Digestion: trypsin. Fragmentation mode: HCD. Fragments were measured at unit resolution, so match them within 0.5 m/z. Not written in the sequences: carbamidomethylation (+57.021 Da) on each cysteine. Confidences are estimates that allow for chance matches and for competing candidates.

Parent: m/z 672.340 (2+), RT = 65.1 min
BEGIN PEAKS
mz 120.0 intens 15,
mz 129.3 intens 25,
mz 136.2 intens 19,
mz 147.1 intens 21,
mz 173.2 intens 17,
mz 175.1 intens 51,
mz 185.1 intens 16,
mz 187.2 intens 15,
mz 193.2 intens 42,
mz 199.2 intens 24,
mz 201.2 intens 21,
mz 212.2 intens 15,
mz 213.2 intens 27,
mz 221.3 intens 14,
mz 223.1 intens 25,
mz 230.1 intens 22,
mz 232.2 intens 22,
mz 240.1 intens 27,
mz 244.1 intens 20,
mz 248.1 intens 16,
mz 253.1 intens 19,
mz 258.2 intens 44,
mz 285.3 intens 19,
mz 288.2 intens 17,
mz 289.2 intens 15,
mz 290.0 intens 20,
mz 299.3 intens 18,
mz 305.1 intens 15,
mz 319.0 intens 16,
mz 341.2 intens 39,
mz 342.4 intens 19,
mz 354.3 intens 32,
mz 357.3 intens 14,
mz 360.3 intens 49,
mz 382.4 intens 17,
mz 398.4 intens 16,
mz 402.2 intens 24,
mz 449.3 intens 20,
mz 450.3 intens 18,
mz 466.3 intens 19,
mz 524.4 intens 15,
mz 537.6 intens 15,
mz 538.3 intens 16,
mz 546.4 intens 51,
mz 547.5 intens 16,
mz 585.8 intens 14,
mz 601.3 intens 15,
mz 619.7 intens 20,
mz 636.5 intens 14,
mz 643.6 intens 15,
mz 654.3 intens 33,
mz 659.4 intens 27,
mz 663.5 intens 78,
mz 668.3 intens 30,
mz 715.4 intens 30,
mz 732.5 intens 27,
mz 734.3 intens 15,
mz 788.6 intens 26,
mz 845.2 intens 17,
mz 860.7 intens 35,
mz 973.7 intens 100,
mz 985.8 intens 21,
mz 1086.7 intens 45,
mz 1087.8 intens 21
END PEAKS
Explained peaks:
973.7 y8
663.5 p-H2O++
175.1 y1
546.4 y4
360.3 y3
1086.7 y9
258.2 b2
354.3 b3-NH3
240.1 b2-H2O
659.4 y5
788.6 y6
232.2 y2
230.1 a2
1087.8 y9 isotope
547.5 y4 isotope
538.3 b5-H2O
ID: QEIGQEIWQGR
Match probability: 99%
Chemical formula: C58H90N18O19; Taxon: Deinococcus radiodurans; Order taken from the database: Q1-E2, G4-Q5